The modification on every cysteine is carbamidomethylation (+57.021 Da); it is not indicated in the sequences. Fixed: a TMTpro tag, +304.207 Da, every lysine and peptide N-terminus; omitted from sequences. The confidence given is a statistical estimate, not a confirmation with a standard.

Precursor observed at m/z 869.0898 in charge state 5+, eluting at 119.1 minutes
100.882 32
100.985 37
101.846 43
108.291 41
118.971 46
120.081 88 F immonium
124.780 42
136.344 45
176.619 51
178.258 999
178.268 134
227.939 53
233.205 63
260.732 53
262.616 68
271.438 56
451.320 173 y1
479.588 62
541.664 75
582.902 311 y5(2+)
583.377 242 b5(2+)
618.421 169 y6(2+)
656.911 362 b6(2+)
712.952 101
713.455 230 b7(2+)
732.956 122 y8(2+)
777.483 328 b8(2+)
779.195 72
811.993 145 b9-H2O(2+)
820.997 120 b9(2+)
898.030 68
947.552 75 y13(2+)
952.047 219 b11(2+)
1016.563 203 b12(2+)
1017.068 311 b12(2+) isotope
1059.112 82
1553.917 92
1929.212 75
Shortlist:
1) SKIVEFLQSFDEITAMTGDGVNDAPALKK (0.90)
Modified residues: only the fixed ones; Elemental formula: C170[13C]28H322N38[15N]8O58S; Intensity explained: 56%; Cleavages seen: 12 of 28; Species: Mus musculus; Residues the ladder does not order: S1-E5, F10-D11, I13-M16, T17-V21, N22-D23, P25-K28

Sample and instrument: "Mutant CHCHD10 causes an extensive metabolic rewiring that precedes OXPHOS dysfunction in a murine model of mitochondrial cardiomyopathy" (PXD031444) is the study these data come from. Sampled organism(s): Mus musculus. Protease: trypsin. Acquisition details: instrument Orbitrap Fusion Lumos, fragmentation HCD.